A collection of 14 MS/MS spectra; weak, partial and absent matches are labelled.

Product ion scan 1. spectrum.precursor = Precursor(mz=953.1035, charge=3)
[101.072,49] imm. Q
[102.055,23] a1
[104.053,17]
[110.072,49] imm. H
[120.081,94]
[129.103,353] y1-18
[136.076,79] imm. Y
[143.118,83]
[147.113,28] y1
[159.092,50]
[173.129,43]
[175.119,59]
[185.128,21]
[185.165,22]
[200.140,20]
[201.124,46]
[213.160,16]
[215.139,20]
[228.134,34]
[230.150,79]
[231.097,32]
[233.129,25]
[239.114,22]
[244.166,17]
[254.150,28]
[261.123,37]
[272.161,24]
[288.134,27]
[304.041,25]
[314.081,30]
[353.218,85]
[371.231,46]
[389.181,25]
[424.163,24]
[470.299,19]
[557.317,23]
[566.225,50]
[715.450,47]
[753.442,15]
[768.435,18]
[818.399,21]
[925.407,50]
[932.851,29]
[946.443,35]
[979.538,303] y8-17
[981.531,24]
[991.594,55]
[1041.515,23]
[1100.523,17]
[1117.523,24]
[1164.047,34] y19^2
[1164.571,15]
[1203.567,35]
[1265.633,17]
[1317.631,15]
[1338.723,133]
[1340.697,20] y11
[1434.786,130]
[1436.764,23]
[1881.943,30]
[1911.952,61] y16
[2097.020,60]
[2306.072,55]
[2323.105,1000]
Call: EDSVVDHYVPC(+57.02)TNSQEQVKLEDHK at M+1
Match confidence: 25%
Lower-ranked matches: EDSVVDHYVPC(+57.02)TN(+0.98)SQEQVKLEDHK (prob. 10%)

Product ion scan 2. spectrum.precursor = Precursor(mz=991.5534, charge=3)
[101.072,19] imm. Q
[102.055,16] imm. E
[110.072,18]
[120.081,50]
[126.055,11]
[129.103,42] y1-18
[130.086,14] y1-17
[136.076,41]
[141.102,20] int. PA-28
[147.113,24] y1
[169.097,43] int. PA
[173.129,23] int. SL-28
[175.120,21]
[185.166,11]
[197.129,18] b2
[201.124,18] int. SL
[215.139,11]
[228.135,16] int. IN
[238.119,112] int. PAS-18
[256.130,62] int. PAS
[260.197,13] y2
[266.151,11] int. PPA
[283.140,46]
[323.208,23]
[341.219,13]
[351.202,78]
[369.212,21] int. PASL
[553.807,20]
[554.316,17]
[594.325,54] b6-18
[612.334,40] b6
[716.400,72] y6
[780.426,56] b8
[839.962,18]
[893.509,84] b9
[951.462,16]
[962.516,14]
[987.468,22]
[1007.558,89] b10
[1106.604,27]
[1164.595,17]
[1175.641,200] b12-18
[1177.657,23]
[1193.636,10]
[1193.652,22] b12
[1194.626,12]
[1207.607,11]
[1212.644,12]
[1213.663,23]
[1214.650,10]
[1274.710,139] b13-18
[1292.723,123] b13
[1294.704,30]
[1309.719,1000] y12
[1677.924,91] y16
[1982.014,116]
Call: VPVSQTPAINVSVPASLPPATQVPMEVLK at M+3
Match confidence: 90%
Lower-ranked matches: n/a
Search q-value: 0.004

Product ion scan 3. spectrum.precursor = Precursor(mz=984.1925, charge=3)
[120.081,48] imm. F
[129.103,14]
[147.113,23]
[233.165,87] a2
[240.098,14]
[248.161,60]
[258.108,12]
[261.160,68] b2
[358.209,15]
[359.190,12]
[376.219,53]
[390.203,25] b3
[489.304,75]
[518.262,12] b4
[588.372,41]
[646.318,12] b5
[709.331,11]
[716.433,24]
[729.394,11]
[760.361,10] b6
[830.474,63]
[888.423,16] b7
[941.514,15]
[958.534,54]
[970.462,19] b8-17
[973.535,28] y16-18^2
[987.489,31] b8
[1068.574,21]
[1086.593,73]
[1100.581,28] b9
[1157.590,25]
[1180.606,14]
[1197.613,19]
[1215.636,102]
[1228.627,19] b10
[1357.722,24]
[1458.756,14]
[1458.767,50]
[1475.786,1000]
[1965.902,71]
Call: FLEQQNQVLQTK(+8.01)WELLQQVDTSTR(+10.01)
Match confidence: 80%
Lower-ranked matches: n/a

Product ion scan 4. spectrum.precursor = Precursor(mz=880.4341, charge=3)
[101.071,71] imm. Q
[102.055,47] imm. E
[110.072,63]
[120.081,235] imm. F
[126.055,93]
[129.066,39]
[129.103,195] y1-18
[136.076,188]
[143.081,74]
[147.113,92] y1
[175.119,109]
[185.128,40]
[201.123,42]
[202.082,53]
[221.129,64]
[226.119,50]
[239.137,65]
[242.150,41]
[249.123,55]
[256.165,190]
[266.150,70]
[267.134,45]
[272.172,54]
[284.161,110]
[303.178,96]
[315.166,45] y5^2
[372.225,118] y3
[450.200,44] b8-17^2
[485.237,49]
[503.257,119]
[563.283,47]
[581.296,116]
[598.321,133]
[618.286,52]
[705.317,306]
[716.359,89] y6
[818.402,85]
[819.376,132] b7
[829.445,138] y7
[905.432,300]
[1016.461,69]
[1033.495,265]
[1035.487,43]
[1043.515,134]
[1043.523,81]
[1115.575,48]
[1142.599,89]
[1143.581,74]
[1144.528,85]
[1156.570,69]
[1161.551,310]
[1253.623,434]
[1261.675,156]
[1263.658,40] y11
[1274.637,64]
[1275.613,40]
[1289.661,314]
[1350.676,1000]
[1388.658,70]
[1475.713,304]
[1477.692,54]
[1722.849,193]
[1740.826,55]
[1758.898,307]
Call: KETTTEEPGGADASFSSILSEQPQK at M+2
Match confidence: 90%
Lower-ranked matches: n/a
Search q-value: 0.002

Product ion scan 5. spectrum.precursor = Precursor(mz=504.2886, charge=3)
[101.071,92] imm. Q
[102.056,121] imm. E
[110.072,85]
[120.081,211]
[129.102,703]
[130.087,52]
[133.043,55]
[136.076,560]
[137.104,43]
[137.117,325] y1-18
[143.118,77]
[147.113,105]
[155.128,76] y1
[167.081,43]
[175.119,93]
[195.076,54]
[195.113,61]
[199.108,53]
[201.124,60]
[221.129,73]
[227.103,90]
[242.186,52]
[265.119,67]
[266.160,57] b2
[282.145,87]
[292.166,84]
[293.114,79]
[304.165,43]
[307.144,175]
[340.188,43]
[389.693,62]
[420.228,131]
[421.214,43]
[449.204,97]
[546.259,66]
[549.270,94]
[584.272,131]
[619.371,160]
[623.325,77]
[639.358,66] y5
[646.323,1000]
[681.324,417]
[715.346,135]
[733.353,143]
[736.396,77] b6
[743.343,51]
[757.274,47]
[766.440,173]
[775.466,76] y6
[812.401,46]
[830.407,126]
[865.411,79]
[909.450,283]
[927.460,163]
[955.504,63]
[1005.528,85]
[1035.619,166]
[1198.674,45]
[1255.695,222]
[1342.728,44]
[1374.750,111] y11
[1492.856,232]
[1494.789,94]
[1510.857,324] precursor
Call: K(+8.01)EEDLLK(+8.01)QVEQK(+8.01)
Match confidence: 60%
Lower-ranked matches: n/a

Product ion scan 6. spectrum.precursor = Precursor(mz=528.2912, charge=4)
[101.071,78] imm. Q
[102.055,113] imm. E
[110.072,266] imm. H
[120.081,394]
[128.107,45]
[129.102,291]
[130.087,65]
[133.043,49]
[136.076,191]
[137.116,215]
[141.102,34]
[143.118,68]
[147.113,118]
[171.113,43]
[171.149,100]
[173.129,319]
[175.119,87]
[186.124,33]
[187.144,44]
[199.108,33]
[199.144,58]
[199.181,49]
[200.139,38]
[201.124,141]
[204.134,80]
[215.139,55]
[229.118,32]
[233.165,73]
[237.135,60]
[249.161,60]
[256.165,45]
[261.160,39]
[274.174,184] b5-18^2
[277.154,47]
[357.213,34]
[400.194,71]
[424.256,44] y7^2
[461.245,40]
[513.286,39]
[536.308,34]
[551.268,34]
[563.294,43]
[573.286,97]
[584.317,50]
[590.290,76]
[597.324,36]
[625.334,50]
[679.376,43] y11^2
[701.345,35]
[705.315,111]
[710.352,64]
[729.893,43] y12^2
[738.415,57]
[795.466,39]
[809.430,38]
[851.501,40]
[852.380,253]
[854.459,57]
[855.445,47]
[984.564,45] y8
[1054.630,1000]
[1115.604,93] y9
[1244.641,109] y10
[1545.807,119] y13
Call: K(+8.01)VETVSTLEMHVATQR(+10.01)PR(+10.01)
Match confidence: 90%
Lower-ranked matches: n/a
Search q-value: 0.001
Protein: Marker of proliferation Ki-67 (MKI67, A0A8V0XI12)
Protein positions: 1574-1591

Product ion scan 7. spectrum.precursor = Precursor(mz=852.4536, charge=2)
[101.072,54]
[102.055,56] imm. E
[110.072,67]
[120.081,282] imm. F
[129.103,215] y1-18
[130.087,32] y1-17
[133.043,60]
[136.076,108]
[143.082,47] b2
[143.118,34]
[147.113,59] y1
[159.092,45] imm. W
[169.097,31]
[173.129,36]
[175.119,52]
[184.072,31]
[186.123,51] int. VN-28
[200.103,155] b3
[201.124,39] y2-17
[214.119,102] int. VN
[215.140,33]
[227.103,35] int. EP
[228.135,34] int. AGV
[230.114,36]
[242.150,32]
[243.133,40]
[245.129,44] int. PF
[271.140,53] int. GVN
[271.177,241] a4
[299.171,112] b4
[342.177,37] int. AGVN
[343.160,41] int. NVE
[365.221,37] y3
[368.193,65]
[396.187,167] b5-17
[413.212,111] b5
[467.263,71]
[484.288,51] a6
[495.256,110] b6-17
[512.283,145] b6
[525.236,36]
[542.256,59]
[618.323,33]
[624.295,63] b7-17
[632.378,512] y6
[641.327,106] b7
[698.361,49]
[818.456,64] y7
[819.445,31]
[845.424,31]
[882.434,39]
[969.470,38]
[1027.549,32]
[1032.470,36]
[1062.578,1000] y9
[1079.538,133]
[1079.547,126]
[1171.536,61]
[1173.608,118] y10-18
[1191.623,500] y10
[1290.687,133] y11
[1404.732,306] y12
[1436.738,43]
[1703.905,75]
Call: AAGVNVEPFWPGLFAK at M+1
Match confidence: 90%
Lower-ranked matches: n/a

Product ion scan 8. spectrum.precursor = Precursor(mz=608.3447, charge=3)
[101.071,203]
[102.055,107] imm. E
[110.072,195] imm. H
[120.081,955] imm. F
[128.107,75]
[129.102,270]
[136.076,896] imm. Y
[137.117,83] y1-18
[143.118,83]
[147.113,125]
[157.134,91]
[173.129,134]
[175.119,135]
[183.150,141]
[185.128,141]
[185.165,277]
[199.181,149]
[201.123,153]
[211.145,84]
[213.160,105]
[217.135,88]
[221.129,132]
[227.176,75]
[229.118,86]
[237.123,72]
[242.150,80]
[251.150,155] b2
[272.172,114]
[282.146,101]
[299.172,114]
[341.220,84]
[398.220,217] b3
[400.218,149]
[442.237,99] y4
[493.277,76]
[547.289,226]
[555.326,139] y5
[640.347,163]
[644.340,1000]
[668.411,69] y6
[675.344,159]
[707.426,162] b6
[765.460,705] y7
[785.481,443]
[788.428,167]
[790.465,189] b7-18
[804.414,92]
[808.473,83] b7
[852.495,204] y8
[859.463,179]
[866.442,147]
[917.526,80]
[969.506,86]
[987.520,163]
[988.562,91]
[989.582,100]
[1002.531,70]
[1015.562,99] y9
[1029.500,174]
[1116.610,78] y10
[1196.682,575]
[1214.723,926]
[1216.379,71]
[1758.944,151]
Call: IHFPLVTYSPIISAEK(+8.01)
Match confidence: 99%
Lower-ranked matches: n/a
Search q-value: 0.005

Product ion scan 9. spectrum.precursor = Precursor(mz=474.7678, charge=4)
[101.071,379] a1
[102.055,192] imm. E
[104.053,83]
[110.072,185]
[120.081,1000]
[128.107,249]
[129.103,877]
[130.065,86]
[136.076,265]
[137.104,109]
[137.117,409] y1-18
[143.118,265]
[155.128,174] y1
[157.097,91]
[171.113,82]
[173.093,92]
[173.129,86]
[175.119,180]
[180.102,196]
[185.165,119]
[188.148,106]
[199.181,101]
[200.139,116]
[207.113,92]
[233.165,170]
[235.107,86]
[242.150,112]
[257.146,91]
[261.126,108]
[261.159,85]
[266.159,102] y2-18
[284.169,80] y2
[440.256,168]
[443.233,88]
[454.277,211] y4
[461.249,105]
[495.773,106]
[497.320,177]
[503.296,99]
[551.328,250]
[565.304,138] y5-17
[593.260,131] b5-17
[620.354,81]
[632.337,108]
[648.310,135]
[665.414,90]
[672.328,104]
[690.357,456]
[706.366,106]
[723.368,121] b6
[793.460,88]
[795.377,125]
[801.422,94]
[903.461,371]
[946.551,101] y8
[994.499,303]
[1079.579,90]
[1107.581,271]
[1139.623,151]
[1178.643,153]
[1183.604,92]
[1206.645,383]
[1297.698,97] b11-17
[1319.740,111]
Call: QTEK(+8.01)DLNLK(+8.01)DLQGLEK(+8.01)
Match confidence: 85%
Lower-ranked matches: n/a
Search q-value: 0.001
Protein: Marker of proliferation Ki-67 (MKI67, A0A8V0XI12)
Protein positions: 1516-1531

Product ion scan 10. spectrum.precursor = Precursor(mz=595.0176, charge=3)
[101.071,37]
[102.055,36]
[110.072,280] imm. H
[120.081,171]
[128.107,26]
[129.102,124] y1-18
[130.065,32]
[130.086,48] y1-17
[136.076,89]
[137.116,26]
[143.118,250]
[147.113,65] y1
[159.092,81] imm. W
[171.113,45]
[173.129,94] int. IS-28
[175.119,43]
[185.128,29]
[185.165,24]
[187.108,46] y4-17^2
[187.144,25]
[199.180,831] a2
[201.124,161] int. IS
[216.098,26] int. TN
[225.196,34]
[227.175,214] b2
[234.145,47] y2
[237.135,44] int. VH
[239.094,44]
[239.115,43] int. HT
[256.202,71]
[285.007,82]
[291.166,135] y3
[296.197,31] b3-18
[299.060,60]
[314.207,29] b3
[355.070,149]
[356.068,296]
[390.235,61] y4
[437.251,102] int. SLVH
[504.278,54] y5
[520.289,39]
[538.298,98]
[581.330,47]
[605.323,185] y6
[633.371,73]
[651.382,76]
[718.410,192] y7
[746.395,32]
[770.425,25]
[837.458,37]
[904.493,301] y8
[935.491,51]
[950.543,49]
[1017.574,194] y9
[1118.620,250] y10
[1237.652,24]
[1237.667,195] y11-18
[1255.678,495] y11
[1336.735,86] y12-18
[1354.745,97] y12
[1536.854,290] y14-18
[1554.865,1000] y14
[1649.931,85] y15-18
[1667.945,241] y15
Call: IISLVHTLWLTNVGSK at M+2
Match confidence: 99%
Lower-ranked matches: n/a
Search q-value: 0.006
Protein: URB1 ribosome biosis homolog (URB1, A0A8V0Y8Q5)
Protein positions: 1960-1975

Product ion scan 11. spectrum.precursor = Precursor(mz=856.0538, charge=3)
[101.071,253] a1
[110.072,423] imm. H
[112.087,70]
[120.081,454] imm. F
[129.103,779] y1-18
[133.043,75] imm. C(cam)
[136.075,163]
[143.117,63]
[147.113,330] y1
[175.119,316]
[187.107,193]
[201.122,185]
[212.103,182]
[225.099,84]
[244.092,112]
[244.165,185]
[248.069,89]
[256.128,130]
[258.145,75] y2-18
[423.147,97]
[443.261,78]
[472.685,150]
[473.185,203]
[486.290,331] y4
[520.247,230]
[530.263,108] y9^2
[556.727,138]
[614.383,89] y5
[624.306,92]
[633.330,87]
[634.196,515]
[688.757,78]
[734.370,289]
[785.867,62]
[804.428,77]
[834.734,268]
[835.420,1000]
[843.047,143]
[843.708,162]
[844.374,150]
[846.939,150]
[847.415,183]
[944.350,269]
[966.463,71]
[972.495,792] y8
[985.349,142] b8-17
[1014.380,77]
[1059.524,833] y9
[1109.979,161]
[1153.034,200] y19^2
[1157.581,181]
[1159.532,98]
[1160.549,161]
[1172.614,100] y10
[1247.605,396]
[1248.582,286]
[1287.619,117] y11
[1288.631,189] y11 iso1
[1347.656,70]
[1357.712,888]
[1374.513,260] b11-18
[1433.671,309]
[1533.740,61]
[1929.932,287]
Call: QMETHSQC(+57.02)FQDLSENDKPLEK at M+2
Match confidence: 90%
Lower-ranked matches: n/a
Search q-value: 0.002
Protein: Inhibitor of growth protein (ING2, A0A8V0XSL7)
Protein positions: 152-172

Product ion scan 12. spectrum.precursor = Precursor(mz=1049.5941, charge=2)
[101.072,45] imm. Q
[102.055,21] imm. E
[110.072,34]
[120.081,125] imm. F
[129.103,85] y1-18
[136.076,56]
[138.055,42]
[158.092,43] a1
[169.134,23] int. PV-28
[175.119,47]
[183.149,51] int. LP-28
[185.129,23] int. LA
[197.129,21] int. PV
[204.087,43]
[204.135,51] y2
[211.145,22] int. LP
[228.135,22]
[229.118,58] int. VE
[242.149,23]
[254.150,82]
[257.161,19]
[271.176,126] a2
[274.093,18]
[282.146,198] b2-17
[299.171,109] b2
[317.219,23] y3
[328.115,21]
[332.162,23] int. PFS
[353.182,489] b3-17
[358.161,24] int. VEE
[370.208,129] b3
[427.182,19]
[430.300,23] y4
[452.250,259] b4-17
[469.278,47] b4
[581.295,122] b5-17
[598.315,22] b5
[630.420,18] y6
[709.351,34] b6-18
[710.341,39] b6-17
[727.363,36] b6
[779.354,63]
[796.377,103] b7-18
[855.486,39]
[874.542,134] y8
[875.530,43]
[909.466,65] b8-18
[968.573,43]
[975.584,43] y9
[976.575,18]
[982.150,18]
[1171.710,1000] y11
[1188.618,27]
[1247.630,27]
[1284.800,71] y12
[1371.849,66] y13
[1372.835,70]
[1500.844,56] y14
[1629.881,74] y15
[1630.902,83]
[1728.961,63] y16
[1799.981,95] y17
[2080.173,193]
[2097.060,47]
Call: (+57.02)-QLAVEESLPVTPFSLLLGK
Match confidence: 35%
Lower-ranked matches: n/a

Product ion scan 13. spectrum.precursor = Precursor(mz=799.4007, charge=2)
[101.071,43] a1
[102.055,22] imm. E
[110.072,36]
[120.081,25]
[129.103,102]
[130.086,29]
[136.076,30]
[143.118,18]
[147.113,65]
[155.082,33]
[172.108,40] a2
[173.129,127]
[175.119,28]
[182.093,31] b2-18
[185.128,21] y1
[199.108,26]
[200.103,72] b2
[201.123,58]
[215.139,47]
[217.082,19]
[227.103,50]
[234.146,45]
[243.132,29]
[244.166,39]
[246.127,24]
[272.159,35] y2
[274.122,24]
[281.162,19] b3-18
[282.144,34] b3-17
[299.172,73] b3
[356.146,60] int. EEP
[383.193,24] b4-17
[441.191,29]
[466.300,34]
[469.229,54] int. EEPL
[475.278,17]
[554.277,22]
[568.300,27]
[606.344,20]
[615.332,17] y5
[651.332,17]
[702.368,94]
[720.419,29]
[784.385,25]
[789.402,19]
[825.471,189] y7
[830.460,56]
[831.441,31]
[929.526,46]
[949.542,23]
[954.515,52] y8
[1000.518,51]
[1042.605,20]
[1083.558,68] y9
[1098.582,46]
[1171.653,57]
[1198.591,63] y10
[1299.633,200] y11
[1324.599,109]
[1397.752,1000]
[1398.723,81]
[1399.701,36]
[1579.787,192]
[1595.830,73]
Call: QAVTDEEPLTLESR(+10.01)
Match confidence: 99%
Lower-ranked matches: n/a
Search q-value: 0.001
Protein: Protein Mis18-alpha (MIS18A, E1BQA3)
Protein positions: 156-169

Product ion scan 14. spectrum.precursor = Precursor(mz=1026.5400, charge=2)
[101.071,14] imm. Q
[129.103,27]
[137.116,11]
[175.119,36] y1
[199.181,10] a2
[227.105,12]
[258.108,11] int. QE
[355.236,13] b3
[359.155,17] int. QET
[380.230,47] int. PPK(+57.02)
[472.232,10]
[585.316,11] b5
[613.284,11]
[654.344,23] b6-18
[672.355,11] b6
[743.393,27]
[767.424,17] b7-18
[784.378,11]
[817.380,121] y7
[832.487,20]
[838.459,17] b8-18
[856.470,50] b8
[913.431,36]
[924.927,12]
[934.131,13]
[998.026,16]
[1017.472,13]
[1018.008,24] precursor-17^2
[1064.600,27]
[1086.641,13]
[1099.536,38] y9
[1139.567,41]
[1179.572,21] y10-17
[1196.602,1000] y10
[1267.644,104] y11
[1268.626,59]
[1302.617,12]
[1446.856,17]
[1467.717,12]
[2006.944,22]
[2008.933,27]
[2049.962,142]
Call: IIQETSLAPPK(+57.02)PSENNTR
Match confidence: 40%
Lower-ranked matches: n/a

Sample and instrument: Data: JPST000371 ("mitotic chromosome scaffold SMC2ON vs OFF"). The sample was taken from Gallus gallus. The study compares the protein composition of mitotic chromosome scaffolds from chicken cells with the condensin subunit SMC2 switched on or off. It uses SILAC labelling so that both conditions are mixed and quantified within the same runs. Peptides were produced with trypsin as the protease. What were the spectra measured on? LTQ Orbitrap Velos.